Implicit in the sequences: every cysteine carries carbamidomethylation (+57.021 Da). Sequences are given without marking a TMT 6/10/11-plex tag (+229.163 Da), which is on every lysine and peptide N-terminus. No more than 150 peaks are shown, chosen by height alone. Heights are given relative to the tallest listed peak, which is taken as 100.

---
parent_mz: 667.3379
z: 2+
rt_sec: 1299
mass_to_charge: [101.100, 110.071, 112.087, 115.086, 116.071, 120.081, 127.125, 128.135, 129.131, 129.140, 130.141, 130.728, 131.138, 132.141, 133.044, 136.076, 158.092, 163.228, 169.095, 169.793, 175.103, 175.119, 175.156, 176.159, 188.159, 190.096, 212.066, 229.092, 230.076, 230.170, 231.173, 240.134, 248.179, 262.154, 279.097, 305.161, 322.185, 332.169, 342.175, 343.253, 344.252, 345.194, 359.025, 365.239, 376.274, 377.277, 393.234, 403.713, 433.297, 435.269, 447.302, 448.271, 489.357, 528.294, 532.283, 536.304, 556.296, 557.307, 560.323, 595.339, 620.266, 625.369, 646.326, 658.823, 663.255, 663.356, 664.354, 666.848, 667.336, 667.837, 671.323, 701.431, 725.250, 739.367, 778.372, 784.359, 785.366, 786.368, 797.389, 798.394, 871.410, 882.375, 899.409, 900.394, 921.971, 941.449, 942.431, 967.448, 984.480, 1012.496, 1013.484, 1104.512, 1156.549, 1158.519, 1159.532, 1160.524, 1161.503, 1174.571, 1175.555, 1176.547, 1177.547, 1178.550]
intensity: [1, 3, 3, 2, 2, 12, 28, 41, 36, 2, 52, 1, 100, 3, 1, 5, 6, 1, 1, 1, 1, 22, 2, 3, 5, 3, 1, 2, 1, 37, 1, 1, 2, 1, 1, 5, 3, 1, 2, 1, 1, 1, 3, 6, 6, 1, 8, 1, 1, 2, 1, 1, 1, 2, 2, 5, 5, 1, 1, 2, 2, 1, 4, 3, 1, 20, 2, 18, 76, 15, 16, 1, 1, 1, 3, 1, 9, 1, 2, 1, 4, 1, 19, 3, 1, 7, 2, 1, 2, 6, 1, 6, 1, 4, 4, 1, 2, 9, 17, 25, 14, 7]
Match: YYDNNLFR 99%
Theoretical neutral mass: 1332.6665 Da | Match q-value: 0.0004 | From protein: Solute carrier organic anion transporter family member (SLCO2B1, A0A8V0XD68) | Taxon: Gallus gallus | Measured neutral mass: 1332.661 Da | Stretches of unproven order: none
Peak assignments: 112.09: R-NH3 immonium, 120.08: F immonium, 127.13: reporter ion, 128.14: reporter ion, 129.13: reporter ion, 129.14: reporter ion, 130.14: reporter ion, 131.14: reporter ion, 132.14: reporter ion+i, 136.08: Y immonium, 158.09: y1-NH3, 175.12: y1, 229.09: internal NN, 230.08: internal DN, 230.17: intact tag, 231.17: intact tag+i, 279.10: internal YD, 305.16: y2-NH3, 322.19: y2, 342.18: internal NNL, 365.24: a1, 393.23: b1, 435.27: y3, 528.29: a2, 532.28: y4-NH3, 556.30: b2, 646.33: y5-NH3, 658.82: p-NH3^2, 663.36: y5, 664.35: y5+i, 667.34: p^2, 667.84: p^2+i, 671.32: b3, 785.37: b4, 786.37: b4+i, 871.41: a5, 882.38: b5-NH3, 899.41: b5, 941.45: y7, 1012.50: b6

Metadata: Source organism: Gallus gallus. Conditions of this sample: strain: specific-pathogen-free chicken; material: bursa of Fabricius; fraction: 5. Peptides were produced with trypsin as the protease. Setup: Q Exactive Plus, HCD.